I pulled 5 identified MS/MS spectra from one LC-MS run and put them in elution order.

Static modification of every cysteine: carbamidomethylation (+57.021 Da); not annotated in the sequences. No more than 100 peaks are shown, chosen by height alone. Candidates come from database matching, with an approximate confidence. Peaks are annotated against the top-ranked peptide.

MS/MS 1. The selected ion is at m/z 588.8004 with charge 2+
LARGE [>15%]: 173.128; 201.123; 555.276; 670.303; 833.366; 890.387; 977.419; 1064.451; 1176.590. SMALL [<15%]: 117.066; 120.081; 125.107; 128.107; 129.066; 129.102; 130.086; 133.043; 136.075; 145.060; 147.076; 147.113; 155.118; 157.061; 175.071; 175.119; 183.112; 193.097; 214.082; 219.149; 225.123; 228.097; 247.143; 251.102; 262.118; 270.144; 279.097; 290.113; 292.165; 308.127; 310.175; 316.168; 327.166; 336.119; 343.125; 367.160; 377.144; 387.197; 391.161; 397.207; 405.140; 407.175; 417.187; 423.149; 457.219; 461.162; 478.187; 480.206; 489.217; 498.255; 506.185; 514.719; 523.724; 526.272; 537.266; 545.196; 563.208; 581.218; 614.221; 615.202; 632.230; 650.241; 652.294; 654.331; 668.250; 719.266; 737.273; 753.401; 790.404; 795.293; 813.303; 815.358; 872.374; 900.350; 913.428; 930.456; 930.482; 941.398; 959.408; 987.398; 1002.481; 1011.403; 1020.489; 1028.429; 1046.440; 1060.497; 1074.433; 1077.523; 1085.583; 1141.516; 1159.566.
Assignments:
175.119 y1 +R
387.197 y3 +PD
930.456 y7
1077.523 y8 +F
247.143 b2 +VF
407.175 b3 +C
790.404 b6 +VQR
1002.481 b8 +PD
526.272 y4-NH3
654.331 y5-NH3
753.401 y6-NH3
913.428 y7-NH3
457.219 y7-NH3^2
1060.497 y8-NH3
219.149 a2
1176.590 prec
120.081 imm. F
133.043 imm. C(cam)
Ranked matches:
1. VFCVQRPDR [0.90]
Formula: C50H81N17O14S; Measured neutral mass: 1175.586 Da

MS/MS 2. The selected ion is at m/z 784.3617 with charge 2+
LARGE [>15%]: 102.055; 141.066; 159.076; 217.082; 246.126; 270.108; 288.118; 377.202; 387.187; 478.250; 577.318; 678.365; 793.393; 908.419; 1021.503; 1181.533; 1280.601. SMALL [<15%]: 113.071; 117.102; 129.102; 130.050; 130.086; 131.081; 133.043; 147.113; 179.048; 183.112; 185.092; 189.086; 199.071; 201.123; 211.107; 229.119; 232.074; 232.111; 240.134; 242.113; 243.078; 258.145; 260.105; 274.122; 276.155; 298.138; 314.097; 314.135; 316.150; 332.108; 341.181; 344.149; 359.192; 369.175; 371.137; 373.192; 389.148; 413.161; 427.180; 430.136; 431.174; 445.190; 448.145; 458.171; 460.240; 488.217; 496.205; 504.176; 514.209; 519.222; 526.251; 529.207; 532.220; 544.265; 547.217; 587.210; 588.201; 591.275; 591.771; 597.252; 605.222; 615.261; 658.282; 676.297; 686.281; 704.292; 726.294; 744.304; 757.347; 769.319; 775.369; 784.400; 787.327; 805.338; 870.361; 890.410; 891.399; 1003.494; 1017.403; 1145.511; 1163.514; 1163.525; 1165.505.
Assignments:
147.113 y1 +K
276.155 y2 +E
377.202 y3 +T
478.250 y4 +T
577.318 y5 +V
678.365 y6 +T
793.393 y7 +D
908.419 y8 +D
1021.503 y9 +L
1181.533 y10 +C
591.275 y10^2
1280.601 y11 +V
159.076 b2 +AS
288.118 b3 +E
387.187 b4 +V
547.217 b5 +C
129.102 y1-H2O
130.086 y1-NH3
258.145 y2-H2O
359.192 y3-H2O
460.240 y4-H2O
890.410 y8-H2O
891.399 y8-NH3
1003.494 y9-H2O
1163.525 y10-H2O
141.066 b2-H2O
270.108 b3-H2O
369.175 b4-H2O
529.207 b5-H2O
131.081 a2
519.222 a5
183.112 internal TV-H2O
189.086 internal SE-CO
199.071 internal SE-H2O
201.123 internal TV
211.107 internal EV-H2O
217.082 internal SE
229.119 internal EV
232.111 internal VC-CO
246.126 internal CL-CO
260.105 internal VC
274.122 internal CL
298.138 internal SEV-H2O
314.097 internal DDT-H2O
316.150 internal SEV
332.108 internal DDT
371.137 internal EVC-H2O
373.192 internal VCL
389.148 internal EVC
431.174 internal DDTV
445.190 internal LDDT
488.217 internal VCLD
504.176 internal CLDD
102.055 imm. E
133.043 imm. C(cam)
Ranked matches:
1. ASEVCLDDTVTTEK [0.99]
Formula: C63H106N16O28S; Measured neutral mass: 1566.709 Da

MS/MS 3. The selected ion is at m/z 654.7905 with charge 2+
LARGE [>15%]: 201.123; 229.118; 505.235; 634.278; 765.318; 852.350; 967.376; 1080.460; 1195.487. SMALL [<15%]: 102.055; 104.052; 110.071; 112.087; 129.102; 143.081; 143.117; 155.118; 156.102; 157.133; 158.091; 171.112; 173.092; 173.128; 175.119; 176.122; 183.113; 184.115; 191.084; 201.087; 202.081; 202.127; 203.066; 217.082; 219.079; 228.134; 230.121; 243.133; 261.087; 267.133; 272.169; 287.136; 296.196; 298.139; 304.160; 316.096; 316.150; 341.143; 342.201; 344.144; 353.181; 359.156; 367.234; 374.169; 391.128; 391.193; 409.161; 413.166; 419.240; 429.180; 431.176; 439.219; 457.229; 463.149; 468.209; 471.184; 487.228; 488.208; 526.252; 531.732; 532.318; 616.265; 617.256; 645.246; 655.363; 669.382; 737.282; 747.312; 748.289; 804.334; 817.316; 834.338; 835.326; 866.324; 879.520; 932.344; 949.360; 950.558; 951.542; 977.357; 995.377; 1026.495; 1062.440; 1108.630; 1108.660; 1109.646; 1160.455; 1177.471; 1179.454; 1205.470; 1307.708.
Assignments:
175.119 y1 +R
304.160 y2 +E
391.193 y3 +S
505.235 y4 +N
634.278 y5 +E
765.318 y6 +M
852.350 y7 +S
967.376 y8 +D
1080.460 y9 +L
1195.487 y10 +D
229.118 b2 +ID
342.201 b3 +L
457.229 b4 +D
158.091 y1-NH3
287.136 y2-NH3
374.169 y3-NH3
487.228 y4-H2O
488.208 y4-NH3
616.265 y5-H2O
617.256 y5-NH3
747.312 y6-H2O
748.289 y6-NH3
834.338 y7-H2O
835.326 y7-NH3
949.360 y8-H2O
1062.440 y9-H2O
531.732 y9-H2O^2
1177.471 y10-H2O
439.219 b4-H2O
526.252 b5-H2O
201.123 a2
191.084 internal SM-CO
202.081 internal NS
203.066 internal DS
217.082 internal SE
219.079 internal SM
298.139 internal LDS-H2O
316.150 internal LDS
344.144 internal DLD
431.176 internal DLDS
463.149 internal DSME
102.055 imm. E
104.052 imm. M
112.087 imm. R-NH3
176.122 y1 iso1
202.127 a2 iso1
230.121 b2 iso1
Ranked matches:
1. IDLDSMENSER [0.99]
Formula: C51H85N15O23S; Measured neutral mass: 1307.566 Da

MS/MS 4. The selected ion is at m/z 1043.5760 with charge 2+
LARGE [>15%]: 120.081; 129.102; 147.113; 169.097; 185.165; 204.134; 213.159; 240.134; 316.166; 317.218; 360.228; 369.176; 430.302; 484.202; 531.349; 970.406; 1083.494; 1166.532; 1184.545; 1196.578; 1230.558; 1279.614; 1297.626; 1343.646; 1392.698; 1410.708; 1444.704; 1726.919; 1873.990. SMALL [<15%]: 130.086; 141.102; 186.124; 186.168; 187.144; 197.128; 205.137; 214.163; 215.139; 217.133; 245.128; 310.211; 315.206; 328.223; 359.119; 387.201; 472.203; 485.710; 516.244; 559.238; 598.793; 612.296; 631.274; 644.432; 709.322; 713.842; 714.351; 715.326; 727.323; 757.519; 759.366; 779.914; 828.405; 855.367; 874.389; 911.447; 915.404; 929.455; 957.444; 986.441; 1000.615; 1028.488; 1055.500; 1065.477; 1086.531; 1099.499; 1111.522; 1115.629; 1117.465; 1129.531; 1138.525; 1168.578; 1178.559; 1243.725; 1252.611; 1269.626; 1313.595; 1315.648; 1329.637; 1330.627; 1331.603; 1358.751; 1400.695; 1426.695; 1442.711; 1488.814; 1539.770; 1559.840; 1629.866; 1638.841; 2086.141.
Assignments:
147.113 y1 +K
204.134 y2 +G
317.218 y3 +I
430.302 y4 +I
531.349 y5 +T
644.432 y6 +I
757.519 y7 +L
1115.629 y10 +DQD
1243.725 y11 +K
1358.751 y12 +D
779.914 y14^2 +AE
1629.866 y15 +A
1726.919 y16 +P
1873.990 y17 +F
213.159 b2 +VI
360.228 b3 +F
1329.637 b12
1442.711 b13 +L
129.102 y1-H2O
130.086 y1-NH3
186.124 y2-H2O
1638.841 b15-H2O
185.165 a2
2086.141 prec
141.102 internal PA-CO
169.097 internal PA
187.144 internal IT-CO
197.128 internal IT-H2O
215.139 internal IT
217.133 internal FP-CO
240.134 internal PAA
245.128 internal FP
310.211 internal LIT-H2O
316.166 internal FPA
328.223 internal LIT
359.119 internal DQD
369.176 internal PAAE
387.201 internal FPAA
472.203 internal DQDL
484.202 internal PAAED
612.296 internal PAAEDK
120.081 imm. F
186.168 a2 iso1
205.137 y2 iso1
214.163 b2 iso1
Ranked matches:
1. VIFPAAEDKDQDLITIIGK [0.99]
Formula: C95H156N22O30; Measured neutral mass: 2085.137 Da

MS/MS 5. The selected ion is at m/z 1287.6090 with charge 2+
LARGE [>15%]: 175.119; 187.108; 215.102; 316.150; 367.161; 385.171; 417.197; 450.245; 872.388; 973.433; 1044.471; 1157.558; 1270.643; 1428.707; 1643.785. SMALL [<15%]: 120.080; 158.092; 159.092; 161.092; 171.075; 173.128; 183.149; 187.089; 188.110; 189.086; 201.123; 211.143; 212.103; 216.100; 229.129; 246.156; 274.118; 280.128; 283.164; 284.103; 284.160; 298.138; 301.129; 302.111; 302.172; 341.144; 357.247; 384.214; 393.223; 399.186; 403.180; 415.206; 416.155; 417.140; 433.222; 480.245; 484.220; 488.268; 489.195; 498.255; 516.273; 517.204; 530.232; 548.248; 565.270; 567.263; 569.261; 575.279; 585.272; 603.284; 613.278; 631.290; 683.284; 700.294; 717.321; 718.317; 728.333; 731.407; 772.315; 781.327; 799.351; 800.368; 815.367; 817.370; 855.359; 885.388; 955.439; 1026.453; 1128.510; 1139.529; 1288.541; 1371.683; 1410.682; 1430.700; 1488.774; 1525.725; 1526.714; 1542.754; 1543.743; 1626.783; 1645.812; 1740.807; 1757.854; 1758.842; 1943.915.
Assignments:
175.119 y1 +R
246.156 y2 +A
393.223 y3 +F
450.245 y4 +G
565.270 y5 +D
728.333 y6 +Y
815.367 y7 +S
872.388 y8 +G
973.433 y9 +T
1044.471 y10 +A
1157.558 y11 +L
1270.643 y12 +L
1371.683 y13 +T
1428.707 y14 +G
1542.754 y15 +N
1643.785 y16 +T
1757.854 y17 +N
1943.915 y18 +W
215.102 b2 +DV
316.150 b3 +T
403.180 b4 +S
631.290 b6 +LD
817.370 b7 +W
158.092 y1-NH3
229.129 y2-NH3
433.222 y4-NH3
548.248 y5-NH3
855.359 y8-NH3
1026.453 y10-H2O
1410.682 y14-H2O
1525.725 y15-NH3
1626.783 y16-NH3
1740.807 y17-NH3
298.138 b3-H2O
385.171 b4-H2O
498.255 b5-H2O
613.278 b6-H2O
799.351 b7-H2O
187.108 a2
161.092 internal TS-CO
171.075 internal TS-H2O
173.128 internal VT-CO
189.086 internal TS
201.123 internal VT
274.118 internal DW-CO
284.160 internal TSL-H2O
301.129 internal WN
302.111 internal DW
302.172 internal TSL
416.155 internal DWN
417.197 internal TSLD
517.204 internal DWNT
120.080 imm. F
159.092 imm. W
188.110 a2 iso1
Ranked matches:
1. DVTSLDWNTNGTLLATGSYDGFAR [0.99]
Formula: C112H168N30O40; Measured neutral mass: 2573.203 Da

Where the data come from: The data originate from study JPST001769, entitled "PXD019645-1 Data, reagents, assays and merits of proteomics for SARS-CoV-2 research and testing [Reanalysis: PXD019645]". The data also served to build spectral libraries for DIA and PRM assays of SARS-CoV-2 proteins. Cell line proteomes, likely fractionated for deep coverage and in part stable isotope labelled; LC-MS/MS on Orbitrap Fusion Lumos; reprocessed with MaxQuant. Cleaved with trypsin. The experiment used Orbitrap Fusion Lumos as its mass spectrometer.